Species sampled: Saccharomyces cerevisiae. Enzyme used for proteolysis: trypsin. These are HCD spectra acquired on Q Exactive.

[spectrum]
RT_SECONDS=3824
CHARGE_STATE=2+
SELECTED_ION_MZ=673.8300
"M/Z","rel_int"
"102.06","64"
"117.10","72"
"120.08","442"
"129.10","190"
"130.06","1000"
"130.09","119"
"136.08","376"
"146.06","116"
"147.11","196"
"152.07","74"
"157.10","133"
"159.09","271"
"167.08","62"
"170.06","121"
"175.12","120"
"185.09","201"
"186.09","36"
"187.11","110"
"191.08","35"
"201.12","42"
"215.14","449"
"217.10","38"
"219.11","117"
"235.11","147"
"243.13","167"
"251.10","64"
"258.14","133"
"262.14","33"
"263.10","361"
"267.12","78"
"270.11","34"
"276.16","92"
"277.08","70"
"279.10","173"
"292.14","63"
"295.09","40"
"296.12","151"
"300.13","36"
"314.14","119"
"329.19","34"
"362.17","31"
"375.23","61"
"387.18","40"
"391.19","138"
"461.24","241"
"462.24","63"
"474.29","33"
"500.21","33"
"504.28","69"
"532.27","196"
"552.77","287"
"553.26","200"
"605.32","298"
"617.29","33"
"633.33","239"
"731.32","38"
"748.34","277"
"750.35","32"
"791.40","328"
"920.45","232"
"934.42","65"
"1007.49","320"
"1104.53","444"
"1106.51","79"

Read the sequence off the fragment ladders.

A neutral mass of 1345.645 Da follows from the precursor at m/z 673.8300 with charge 2+.

y ladder from the C-terminus, baseline water + proton = 19.018:
y1 175.12: +156.10 = R
y3 391.19: +216.07 = possibly D + T, or E + S
y4 504.28: +113.09 = L/I
y5 605.32: +101.04 = T
y6 791.40: +186.08 = W
y7 920.45: +129.05 = E
y8 1007.49: +87.04 = S
y9 1104.53: +97.04 = P
From the last y ion to the intact peptide (MH+): 242.12 = possibly E + L/I, or K + N

Sequence with mass gaps: <gap 242.12>PSEWTL<gap 216.07>R. Mass does not tell L from I, so L stands for either.

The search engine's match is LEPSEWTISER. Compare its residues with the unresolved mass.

LE accounts for the 242.12 gap (calc. 242.127).
SE accounts for the 216.07 gap (calc. 216.075).
Calculated mass 1345.651 Da; observed 1345.645 Da.

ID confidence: 0.99
Peak assignments: 102.06 (imm(E)); 159.09 (imm(W)); 175.12 (y1); 215.14 (a2); 243.13 (b2); 314.14 (EPS internal); 391.19 (y3); 500.21 (PSEW internal); 504.28 (y4); 552.77 (y9++); 605.32 (y5); 617.29 (y10++); 791.40 (y6); 920.45 (y7); 1007.49 (y8); 1104.53 (y9)